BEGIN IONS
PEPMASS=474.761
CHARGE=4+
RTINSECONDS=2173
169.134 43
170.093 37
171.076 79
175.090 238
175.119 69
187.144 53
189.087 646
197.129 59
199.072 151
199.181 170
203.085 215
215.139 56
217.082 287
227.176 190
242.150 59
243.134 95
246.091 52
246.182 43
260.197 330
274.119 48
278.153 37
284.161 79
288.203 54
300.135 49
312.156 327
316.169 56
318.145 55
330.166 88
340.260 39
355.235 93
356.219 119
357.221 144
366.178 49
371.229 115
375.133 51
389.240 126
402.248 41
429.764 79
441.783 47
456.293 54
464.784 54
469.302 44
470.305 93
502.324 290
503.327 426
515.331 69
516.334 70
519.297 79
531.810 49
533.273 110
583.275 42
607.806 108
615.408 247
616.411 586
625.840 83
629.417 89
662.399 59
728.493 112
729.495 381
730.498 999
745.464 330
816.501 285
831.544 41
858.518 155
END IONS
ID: KFGEAIGMGFPVKVPYR
P(correct): 0.90
Intensity explained: 7% | Backbone bonds with an ion: 6 of 16 | Protein match: General transcription factor II-I (GTF2I, P78347) | Neutral mass: 1895.015 Da | Residues the ladder does not order: K1-A5, G7-M8, G9-F10, P11-V12, K13-Y16
Peaks accounted for: 175.119 -> y(1), 662.399 -> y(5), 858.518 -> y(7), 429.764 -> y(7)^2+, 531.810 -> y(9)^2+, 625.840 -> y(11)^2+, 533.273 -> b(5), 316.169 -> b(3)-17

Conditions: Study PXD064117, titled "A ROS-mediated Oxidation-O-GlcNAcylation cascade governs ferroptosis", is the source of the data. The sample was sourced from Homo sapiens. Conditions of this sample: material: gel band of OGT protein; extract: SDS-PAGE in-gel trypsin digest. Proteins were proteolysed with trypsin. Note that the data were acquired on Orbitrap Fusion Lumos with HCD fragmentation.